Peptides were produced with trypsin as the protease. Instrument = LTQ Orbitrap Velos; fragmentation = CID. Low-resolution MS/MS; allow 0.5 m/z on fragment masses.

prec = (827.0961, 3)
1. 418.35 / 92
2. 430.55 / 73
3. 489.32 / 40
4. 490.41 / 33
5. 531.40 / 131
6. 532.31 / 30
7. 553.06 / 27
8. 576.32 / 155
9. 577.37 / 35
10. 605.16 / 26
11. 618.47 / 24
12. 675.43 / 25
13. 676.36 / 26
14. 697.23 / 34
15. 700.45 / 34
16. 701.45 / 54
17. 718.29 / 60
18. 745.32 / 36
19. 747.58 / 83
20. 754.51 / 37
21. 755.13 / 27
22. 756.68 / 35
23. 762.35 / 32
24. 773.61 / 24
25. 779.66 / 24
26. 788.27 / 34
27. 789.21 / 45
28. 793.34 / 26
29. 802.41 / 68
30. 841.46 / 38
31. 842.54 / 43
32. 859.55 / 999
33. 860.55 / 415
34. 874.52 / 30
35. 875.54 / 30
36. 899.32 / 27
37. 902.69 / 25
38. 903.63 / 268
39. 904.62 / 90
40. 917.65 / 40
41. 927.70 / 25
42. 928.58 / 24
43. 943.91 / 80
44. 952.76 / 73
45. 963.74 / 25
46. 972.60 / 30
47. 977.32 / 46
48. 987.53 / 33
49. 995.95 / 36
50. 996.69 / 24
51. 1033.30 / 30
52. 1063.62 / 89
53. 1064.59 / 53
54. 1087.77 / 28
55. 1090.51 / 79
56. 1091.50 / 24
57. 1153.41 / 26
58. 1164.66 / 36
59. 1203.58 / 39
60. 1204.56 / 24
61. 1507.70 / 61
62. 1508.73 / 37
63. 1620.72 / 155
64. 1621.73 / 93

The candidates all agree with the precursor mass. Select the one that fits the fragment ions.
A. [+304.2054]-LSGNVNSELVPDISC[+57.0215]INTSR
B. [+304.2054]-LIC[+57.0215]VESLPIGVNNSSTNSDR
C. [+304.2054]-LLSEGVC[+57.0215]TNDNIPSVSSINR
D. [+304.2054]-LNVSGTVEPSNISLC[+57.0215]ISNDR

Pick C, [+304.2054]-LLSEGVC[+57.0215]TNDNIPSVSSINR.

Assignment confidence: 99%
Assigned peaks: [(418.35, "b1"), (489.32, "y4"), (531.40, "b2"), (532.31, "b2 M+1"), (576.32, "y5"), (577.37, "y5 M+1"), (618.47, "b3"), (675.43, "y6"), (747.58, "b4"), (754.51, "b11^2"), (762.35, "y7"), (841.46, "y8-H2O"), (842.54, "y8-NH3"), (859.55, "y8 or b13^2"), (903.63, "b6"), (904.62, "b6 M+1"), (943.91, "b15-H2O^2 or b15-NH3^2"), (972.60, "y9"), (1063.62, "b7"), (1064.59, "b7 M+1"), (1164.66, "b8"), (1507.70, "b11"), (1508.73, "b11 M+1"), (1620.72, "b12"), (1621.73, "b12 M+1")]